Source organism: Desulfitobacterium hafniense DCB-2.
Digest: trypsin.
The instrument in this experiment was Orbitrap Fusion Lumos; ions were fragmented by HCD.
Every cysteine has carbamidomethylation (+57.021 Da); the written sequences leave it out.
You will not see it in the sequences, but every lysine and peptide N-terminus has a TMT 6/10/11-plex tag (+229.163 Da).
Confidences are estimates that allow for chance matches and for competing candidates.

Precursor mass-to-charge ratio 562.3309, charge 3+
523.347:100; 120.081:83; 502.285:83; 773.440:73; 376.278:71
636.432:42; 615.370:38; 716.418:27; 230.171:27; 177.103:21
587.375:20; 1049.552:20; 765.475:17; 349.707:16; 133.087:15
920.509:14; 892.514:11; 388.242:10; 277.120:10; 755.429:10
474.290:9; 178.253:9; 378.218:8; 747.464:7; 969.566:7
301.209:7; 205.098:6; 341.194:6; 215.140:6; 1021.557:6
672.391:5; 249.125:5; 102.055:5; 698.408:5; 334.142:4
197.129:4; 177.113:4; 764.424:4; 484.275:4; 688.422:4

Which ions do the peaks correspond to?
y1 +K (376.278), y2 +F (523.347), y3 +L (636.432), y4 +E (765.475), y6 +GF (969.566), b1 +A (301.209), b2 +S (388.242), b3 +N (502.285), b4 +I (615.370), b5 +T (716.418), b6 +G (773.440), b7 +F (920.509), b8 +E (1049.552), y4-18 (747.464), b3-18 (484.275), b5-18 (698.408), b6-18 (755.429), a3 (474.290), a4 (587.375), a5 (688.422), a7 (892.514), a8 (1021.557), internal GF-28 (177.103), internal IT-18 (197.129), internal GF (205.098), internal IT (215.140), internal FE-28 (249.125), internal FE (277.120), internal GFE (334.142), immonium E (102.055), immonium F (120.081), tag ion (230.171)

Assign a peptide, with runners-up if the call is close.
{"ASNITGFELFK": "very high, 99%"}

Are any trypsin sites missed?
No missed sites.